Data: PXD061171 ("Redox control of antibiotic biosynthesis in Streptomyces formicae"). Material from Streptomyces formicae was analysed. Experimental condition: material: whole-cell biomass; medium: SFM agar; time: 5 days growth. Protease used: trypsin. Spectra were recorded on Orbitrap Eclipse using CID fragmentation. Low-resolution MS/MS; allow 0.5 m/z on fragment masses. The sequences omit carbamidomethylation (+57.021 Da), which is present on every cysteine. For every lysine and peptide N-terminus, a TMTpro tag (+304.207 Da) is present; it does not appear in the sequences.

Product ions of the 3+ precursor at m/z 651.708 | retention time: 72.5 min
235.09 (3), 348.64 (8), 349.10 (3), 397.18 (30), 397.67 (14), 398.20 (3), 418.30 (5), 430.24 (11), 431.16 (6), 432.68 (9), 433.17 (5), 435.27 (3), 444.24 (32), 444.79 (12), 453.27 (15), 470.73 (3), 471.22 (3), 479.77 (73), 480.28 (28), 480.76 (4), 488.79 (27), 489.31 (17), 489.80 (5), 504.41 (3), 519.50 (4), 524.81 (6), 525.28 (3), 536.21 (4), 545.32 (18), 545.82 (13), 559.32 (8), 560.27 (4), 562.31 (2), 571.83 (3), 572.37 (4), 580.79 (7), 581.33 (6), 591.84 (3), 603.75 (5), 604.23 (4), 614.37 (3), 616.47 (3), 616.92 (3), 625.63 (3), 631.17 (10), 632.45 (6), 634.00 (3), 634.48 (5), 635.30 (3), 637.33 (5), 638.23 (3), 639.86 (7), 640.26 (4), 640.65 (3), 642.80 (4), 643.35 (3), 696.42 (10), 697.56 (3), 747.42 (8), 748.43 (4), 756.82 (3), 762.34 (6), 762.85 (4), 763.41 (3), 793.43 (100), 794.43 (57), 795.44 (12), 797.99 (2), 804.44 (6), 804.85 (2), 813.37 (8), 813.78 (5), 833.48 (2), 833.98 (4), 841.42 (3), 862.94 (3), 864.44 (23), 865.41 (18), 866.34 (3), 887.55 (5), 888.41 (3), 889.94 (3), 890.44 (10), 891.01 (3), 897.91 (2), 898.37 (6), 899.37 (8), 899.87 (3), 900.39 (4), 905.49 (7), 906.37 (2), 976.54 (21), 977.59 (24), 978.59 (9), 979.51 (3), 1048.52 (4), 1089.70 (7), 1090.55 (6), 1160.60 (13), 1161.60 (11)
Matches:
1. LTLDGTALAPHEAAIR (secure, 99%)
PTMs: only the fixed ones
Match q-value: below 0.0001
Source protein: Valine--tRNA ligase (valS, A0A291Q8K4)
Organism: Streptomyces formicae
Stretches of unproven order: T2-L3
Peaks accounted for:
m/z 397.18: y7++ or y12-H2O+++
m/z 418.30: b1
m/z 430.24: y4
m/z 432.68: y8++
m/z 453.27: b6++
m/z 480.28: y9-H2O++
m/z 489.31: y9++
m/z 524.81: y10++
m/z 545.32: b8++
m/z 559.32: y5
m/z 560.27: y5 13C
m/z 614.37: b3-H2O
m/z 632.45: b3
m/z 696.42: y6
m/z 697.56: y6 13C
m/z 747.42: b4
m/z 748.43: b4 13C
m/z 793.43: y7
m/z 794.43: y7 13C
m/z 804.44: b5
m/z 833.48: b14++
m/z 864.44: y8
m/z 890.44: b15++
m/z 905.49: b6
m/z 906.37: b6 13C
m/z 976.54: b7
m/z 977.59: y9
m/z 978.59: y9 13C
m/z 1048.52: y10
m/z 1089.70: b8
m/z 1090.55: b8 13C
m/z 1160.60: b9
m/z 1161.60: b9 13C